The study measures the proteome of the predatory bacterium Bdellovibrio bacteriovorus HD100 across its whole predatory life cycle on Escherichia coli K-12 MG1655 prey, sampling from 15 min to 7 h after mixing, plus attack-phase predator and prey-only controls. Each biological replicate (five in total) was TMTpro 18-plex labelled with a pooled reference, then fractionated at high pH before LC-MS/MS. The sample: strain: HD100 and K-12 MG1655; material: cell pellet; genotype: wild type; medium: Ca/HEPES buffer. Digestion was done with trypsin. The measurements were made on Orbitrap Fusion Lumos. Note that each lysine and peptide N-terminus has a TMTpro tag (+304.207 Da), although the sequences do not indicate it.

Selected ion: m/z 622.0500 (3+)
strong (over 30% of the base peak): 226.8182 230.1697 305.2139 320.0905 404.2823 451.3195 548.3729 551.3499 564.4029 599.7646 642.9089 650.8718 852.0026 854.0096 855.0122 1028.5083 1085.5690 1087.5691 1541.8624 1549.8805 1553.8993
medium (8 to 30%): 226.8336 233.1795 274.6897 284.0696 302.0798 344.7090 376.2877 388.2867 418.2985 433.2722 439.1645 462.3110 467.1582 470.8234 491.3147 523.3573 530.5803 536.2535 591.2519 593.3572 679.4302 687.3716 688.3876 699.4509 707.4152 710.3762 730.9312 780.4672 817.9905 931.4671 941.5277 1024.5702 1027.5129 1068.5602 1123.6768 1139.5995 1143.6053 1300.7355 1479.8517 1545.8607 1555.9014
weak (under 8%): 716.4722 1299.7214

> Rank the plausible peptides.
VSKFDDLK [confident, 99%]

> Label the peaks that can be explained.
* 305.2139 = cleaved tag
* 376.2877 = a1
* 404.2823 = b1
* 451.3195 = y1
* 462.3110 = b3 2+
* 491.3147 = b2
* 564.4029 = y2
* 593.3572 = b5 2+
* 650.8718 = b6 2+
* 679.4302 = y3
* 707.4152 = b7 2+
* 730.9312 = y7 2+
* 941.5277 = y5
* 1300.7355 = b6

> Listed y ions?
y1, y2, y3, y5 and y7.